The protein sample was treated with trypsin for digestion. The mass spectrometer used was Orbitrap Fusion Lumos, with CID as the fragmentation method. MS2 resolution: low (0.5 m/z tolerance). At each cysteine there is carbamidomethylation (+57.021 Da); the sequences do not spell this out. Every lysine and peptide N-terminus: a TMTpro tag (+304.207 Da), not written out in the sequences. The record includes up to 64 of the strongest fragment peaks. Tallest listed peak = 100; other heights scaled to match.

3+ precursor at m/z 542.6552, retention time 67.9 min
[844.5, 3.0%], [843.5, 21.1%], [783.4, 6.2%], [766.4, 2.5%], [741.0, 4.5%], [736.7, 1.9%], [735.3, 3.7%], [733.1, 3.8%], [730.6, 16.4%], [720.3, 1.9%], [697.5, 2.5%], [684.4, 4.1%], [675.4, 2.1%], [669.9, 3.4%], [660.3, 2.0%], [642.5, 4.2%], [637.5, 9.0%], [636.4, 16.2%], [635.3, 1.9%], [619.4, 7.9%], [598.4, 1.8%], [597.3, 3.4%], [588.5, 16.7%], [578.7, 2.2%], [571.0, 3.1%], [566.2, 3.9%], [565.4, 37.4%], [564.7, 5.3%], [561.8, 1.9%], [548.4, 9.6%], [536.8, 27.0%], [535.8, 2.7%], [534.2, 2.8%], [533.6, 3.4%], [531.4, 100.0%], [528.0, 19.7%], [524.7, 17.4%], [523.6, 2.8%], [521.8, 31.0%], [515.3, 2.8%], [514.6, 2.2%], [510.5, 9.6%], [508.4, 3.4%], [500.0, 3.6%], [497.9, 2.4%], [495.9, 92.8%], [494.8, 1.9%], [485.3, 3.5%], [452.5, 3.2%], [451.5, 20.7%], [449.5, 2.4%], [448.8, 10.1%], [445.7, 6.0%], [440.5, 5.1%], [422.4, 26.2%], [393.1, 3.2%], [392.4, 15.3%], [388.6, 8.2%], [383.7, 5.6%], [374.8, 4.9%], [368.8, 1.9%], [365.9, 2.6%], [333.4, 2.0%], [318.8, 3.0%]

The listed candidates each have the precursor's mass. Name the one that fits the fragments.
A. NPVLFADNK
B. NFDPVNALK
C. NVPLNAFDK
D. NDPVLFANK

Choice D (NDPVLFANK). Matched b and y ions: 3 for A, 5 for B, 4 for C and 11 for D.

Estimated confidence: 99%
Assignments: b(7)²⁺ = 531.4 | b(6)²⁺ = 495.9 | y(2) = 565.4 | precursor-H2O³⁺ = 536.8 | b(5)²⁺ = 422.4 | b(5) = 843.5 | y(1) = 451.5 | b(8)²⁺ = 588.5 | b(4) = 730.6 | y(3) = 636.4 | y(4)²⁺ = 392.4 | y(5)²⁺ = 448.8 | y(2)-NH3 = 548.4 | y(3)+i = 637.5 | y(4) = 783.4 | y(2)+i = 566.2 | y(1)+i = 452.5 | b(5)+i = 844.5 | b(2) = 534.2